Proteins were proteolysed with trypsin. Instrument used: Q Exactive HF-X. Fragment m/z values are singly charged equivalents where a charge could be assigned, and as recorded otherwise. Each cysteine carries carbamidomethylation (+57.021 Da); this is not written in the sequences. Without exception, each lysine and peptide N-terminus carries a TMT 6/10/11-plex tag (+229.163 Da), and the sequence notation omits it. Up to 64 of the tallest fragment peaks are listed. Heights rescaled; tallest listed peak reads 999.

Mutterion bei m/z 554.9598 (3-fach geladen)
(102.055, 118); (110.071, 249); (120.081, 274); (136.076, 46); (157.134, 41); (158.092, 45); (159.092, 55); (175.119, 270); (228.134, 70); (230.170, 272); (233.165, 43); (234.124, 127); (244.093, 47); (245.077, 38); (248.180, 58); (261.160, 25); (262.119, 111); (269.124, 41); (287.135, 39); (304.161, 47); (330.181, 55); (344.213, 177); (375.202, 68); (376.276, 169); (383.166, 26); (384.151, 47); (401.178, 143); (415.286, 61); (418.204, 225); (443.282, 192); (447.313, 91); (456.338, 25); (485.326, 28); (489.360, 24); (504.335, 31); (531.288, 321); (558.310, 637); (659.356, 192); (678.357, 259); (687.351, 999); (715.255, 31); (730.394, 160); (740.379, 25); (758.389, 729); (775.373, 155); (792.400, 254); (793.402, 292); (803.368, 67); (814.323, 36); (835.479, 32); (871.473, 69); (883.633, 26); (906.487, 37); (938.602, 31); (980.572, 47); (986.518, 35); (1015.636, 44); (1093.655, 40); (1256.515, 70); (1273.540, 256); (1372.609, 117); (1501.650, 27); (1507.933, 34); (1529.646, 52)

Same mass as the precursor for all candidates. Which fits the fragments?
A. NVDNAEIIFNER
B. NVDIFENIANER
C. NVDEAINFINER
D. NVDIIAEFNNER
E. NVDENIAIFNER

NVDEAINFINER (C). A count of matched b and y ions gives 7 for A, 6 for B, 12 for C, 6 for D and 9 for E.

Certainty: 99%
Matched peaks: immonium E = 102.055, immonium F = 120.081, y1-NH3 = 158.092, y1 = 175.119, int. IN = 228.134, tag ion = 230.170, int. FI-CO = 233.165, int. NF-CO = 234.124, int. NE = 244.093, int. DE = 245.077, int. FI = 261.160, int. NF = 262.119, y2-NH3 = 287.135, y2 = 304.161, b1 = 344.213, int. INF = 375.202, y3-NH3 = 401.178, a2 = 415.286, y3 = 418.204, b2 = 443.282, y4 = 531.288, b3 = 558.310, a4 = 659.356, y5 = 678.357, b4 = 687.351, a5 = 730.394, b5-H2O = 740.379, b5 = 758.389, y6-NH3 = 775.373, y6 = 792.400, b6 = 871.473